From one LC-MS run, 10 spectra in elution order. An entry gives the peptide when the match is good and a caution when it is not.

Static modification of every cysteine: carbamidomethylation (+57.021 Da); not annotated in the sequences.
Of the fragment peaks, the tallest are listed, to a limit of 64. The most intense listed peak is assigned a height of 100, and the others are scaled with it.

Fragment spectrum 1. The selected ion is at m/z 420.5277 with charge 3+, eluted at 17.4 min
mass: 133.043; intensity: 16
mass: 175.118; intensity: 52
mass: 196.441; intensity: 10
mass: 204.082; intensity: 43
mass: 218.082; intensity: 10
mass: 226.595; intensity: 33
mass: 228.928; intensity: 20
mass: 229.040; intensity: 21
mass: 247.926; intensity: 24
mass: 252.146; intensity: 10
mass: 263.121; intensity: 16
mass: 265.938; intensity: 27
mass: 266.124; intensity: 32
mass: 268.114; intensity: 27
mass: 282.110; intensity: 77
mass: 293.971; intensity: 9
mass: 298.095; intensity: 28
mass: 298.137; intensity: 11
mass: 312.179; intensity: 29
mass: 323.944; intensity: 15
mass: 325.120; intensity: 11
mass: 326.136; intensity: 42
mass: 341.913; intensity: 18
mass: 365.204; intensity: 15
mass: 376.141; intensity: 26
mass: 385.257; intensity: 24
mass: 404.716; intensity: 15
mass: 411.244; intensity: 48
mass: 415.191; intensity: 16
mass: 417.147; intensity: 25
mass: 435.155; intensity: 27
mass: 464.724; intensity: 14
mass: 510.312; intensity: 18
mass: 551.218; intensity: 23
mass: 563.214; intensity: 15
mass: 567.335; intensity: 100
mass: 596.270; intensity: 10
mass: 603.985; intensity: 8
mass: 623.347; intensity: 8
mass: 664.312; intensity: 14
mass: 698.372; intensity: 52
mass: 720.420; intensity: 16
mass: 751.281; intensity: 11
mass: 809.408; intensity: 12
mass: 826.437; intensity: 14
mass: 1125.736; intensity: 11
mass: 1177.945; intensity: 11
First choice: RAHCAICTDR
Posterior probability: 0.80
Peak assignments:
- 175.118: y1
- 551.218: y4
- 664.312: y5
- 365.204: b3
- 263.121: b4^2+
- 596.270: b5
- 133.043: imm C(cam)

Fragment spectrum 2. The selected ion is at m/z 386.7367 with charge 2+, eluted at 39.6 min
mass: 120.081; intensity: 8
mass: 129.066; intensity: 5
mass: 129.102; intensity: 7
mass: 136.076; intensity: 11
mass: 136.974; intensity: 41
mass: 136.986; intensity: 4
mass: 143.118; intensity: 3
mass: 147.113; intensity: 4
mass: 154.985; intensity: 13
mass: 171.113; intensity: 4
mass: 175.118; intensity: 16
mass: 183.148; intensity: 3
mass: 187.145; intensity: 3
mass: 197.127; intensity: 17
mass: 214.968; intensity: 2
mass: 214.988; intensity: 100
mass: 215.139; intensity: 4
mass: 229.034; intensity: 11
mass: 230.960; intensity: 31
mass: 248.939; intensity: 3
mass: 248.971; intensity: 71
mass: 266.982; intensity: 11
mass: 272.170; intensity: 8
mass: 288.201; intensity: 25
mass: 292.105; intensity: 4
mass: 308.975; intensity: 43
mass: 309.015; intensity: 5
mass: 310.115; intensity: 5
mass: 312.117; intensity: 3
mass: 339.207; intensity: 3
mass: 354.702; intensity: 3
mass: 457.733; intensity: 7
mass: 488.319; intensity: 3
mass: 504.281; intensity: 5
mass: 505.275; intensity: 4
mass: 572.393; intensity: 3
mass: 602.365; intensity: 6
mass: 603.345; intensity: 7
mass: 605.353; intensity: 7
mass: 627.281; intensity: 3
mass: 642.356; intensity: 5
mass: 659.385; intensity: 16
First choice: LGNSLLR
Posterior probability: 0.80
Peak assignments:
- 175.118: y1
- 288.201: y2
- 488.319: y4
- 602.365: y5
- 659.385: y6
- 171.113: b2
- 642.356: y6-NH3
- 143.118: a2

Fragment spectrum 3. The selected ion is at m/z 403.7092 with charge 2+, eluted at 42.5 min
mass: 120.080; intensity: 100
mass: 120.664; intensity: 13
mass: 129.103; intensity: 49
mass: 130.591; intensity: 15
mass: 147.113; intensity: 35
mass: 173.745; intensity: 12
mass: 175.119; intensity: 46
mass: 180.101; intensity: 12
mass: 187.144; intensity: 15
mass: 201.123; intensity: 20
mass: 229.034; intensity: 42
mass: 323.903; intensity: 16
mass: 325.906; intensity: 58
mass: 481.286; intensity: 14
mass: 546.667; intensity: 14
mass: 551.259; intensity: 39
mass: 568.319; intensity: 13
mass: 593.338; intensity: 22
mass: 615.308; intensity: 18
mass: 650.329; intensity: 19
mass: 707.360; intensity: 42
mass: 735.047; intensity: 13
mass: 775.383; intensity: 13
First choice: unknown

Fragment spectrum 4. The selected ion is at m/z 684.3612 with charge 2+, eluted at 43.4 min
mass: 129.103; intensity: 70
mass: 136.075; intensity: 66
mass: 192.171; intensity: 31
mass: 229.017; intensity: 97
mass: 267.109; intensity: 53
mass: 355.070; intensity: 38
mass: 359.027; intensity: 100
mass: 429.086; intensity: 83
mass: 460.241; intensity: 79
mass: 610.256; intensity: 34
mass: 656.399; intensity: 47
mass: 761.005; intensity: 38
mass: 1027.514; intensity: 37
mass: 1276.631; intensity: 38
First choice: EHIAASVSIPSEK
Posterior probability: 0.60
Peak assignments:
- 460.241: y4
- 267.109: b2
- 129.103: y1-H2O

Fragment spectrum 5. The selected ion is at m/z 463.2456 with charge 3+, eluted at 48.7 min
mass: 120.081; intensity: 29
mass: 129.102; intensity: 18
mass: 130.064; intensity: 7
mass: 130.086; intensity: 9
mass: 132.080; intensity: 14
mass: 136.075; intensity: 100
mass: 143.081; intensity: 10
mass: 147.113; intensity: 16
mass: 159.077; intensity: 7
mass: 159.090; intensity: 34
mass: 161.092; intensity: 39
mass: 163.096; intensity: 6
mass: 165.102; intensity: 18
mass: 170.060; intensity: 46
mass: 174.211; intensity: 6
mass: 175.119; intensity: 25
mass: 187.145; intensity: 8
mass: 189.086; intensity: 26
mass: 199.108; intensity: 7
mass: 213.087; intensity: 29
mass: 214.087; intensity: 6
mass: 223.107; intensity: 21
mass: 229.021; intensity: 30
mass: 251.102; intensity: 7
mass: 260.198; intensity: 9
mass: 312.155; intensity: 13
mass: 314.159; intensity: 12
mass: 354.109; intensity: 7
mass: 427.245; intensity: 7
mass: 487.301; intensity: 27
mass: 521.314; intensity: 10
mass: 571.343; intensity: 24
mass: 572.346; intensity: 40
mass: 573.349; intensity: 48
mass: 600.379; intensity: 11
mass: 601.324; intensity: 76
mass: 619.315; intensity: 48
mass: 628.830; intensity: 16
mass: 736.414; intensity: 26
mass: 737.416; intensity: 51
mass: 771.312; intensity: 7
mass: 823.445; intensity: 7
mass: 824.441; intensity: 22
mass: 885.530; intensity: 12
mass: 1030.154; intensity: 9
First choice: WCRPTSLNVVR
Posterior probability: 0.95
Elemental formula: C60H98N20O16S
Precursor mass error: -2.9 ppm
Explained intensity: 20%
Peak assignments:
- 175.119: y1
- 487.301: y4
- 600.379: y5
- 885.530: y8
- 521.314: y9^2+
- 601.324: y10^2+
- 771.312: b6-NH3
- 159.090: imm W

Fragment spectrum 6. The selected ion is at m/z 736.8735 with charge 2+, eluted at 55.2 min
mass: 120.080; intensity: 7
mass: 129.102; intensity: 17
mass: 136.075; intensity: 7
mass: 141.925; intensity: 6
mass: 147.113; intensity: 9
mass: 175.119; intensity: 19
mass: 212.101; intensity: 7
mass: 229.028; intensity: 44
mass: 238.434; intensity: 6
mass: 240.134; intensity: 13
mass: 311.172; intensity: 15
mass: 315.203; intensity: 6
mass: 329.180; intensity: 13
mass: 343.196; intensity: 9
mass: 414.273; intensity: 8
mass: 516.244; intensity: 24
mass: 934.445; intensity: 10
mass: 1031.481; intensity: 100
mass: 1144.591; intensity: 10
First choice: VASALPGMENVQEK
Posterior probability: 0.90
Elemental formula: C62H105N17O22S
Precursor mass error: -1.1 ppm
Explained intensity: 61%
Peak assignments:
- 147.113: y1
- 1031.481: y9
- 516.244: y9^2+
- 329.180: b4
- 129.102: y1-H2O
- 240.134: b3-H2O
- 311.172: b4-H2O
- 343.196: ASAL internal

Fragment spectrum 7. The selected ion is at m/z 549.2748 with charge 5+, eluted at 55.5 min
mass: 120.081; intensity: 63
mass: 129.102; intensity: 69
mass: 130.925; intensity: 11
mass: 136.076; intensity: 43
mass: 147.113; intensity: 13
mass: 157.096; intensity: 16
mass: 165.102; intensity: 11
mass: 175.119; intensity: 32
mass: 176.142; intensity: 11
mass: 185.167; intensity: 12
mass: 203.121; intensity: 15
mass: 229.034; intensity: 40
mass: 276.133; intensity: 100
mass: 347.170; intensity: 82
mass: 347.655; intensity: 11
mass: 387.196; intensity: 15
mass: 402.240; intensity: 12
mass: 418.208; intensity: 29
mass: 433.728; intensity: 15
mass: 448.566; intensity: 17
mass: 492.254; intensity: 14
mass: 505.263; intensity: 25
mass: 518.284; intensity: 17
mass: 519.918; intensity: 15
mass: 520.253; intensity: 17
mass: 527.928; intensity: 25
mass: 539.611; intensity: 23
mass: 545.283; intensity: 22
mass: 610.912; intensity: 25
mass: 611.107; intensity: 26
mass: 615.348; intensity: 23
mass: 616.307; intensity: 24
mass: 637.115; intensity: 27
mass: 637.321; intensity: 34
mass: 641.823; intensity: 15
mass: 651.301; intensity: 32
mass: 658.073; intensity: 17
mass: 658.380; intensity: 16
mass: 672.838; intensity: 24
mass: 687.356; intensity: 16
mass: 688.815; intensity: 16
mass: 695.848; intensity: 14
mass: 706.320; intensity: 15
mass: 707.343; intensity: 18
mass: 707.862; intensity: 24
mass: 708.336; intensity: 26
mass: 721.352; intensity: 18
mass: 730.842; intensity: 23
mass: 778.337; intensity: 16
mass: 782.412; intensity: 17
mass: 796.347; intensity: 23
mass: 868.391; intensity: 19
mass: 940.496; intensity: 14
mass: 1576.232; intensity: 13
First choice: no reliable match

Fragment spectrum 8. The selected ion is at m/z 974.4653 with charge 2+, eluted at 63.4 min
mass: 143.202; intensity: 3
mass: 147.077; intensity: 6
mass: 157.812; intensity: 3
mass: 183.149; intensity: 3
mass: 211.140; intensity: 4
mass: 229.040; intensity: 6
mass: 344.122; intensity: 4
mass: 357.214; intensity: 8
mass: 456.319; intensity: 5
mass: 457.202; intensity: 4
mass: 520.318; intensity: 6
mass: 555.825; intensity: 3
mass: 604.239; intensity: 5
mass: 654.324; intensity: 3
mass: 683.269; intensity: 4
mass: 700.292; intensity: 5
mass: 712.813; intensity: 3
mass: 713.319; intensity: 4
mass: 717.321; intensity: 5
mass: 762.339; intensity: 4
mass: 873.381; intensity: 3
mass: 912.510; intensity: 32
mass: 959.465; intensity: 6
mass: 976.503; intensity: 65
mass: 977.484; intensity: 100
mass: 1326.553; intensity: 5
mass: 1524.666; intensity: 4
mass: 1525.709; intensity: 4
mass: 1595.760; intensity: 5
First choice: unidentified

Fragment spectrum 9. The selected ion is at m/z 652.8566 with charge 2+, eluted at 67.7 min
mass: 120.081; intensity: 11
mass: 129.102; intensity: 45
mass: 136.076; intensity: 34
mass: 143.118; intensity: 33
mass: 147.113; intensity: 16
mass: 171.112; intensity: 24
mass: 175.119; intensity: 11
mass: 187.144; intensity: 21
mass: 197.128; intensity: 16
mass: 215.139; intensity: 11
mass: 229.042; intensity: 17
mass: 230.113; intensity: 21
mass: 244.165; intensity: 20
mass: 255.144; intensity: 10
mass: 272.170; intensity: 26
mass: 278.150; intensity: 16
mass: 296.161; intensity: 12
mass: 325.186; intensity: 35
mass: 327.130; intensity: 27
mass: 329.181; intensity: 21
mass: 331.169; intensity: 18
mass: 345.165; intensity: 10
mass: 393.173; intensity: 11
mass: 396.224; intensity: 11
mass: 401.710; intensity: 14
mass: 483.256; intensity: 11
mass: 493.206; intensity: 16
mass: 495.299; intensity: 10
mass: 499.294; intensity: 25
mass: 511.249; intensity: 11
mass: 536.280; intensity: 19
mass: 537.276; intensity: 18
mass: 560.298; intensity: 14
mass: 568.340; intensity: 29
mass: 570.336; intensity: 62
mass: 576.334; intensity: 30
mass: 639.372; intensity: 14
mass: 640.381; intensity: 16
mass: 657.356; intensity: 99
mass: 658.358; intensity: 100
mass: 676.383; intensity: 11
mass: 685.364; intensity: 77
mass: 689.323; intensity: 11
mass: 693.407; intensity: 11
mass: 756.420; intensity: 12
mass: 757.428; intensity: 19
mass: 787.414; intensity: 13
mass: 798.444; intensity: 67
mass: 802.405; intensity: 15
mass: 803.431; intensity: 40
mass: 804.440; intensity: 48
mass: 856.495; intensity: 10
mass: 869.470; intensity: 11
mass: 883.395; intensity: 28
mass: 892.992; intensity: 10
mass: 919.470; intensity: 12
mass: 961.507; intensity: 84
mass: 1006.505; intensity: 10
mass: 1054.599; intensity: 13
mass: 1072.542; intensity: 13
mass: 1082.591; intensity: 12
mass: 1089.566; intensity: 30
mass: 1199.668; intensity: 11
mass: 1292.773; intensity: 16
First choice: no reliable match
Seems to contain ions of: ITQYLDAGGIPR (2+, m/z 652.35): y1 175.119, b2 215.139, y2 272.170, y6 570.336, y7 685.364, y8 798.444, y9 961.507, y10 1089.566

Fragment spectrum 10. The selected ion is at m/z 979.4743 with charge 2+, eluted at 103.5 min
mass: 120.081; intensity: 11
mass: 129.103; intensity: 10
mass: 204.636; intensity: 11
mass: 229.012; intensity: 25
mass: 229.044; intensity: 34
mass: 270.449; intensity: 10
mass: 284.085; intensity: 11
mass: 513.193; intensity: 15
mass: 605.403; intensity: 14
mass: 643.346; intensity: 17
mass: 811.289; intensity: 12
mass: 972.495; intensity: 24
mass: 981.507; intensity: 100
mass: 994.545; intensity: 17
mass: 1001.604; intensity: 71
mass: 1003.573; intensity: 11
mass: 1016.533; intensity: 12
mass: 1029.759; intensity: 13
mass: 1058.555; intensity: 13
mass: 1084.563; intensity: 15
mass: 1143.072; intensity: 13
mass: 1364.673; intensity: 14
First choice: LSGNTHYTPLCAPTSPNK
Posterior probability: 0.60
Peak assignments:
- 643.346: y6
- 1084.563: b10
- 129.103: y1-H2O

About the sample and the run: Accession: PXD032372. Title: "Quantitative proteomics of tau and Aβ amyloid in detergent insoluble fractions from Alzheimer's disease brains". Organism: Homo sapiens. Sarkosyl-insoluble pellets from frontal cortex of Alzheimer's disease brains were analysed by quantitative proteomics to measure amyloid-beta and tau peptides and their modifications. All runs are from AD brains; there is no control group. Sample conditions: material: frontal cortex; clinical group: Alzheimer's disease. Digestion: trypsin. The instrument was Orbitrap Eclipse, and the fragmentation method was HCD.